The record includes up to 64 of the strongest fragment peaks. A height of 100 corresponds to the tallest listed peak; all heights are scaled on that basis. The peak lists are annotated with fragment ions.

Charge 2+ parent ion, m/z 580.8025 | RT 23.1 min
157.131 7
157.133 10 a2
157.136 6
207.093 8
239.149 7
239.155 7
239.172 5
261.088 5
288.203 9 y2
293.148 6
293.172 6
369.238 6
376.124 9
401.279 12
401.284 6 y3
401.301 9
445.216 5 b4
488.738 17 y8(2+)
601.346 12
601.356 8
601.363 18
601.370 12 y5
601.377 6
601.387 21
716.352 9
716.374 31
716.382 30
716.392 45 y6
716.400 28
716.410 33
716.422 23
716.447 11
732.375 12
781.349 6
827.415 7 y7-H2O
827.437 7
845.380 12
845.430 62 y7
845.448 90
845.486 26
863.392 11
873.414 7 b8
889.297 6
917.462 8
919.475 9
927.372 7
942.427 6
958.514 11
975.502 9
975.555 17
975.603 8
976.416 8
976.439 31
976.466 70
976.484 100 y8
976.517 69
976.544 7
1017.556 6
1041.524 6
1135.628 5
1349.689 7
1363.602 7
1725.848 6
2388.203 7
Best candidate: ALMEDAEIRL (99%)
Molecular formula: C49H85N13O17S
Explained intensity: 26%
Backbone bonds with an ion: 6 of 9
Source protein: Protein EFR3 homolog B (EFR3B, Q9Y2G0)
Protein positions: 463-472
Neutral mass: 1159.590 Da
Residues the ladder does not order: A1-L2, A6-E7, R9-L10

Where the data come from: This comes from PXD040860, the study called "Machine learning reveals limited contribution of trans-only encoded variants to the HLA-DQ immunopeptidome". Taxonomy: Homo sapiens. Recorded for this sample: run type: fraction series; strain: IHW09004; material: HLA-homozygous B lymphoblastoid cells; medium: RPMI with 15% fetal bovine serum and sodium pyruvate; extract: HLA-DQ-bound peptides (SPVL3 antibody affinity eluate); fraction: RP-HPLC fraction 22. Keep in mind that nobody digested this sample with a protease before measuring it. Tandem mass spectra were obtained on TripleTOF 5600.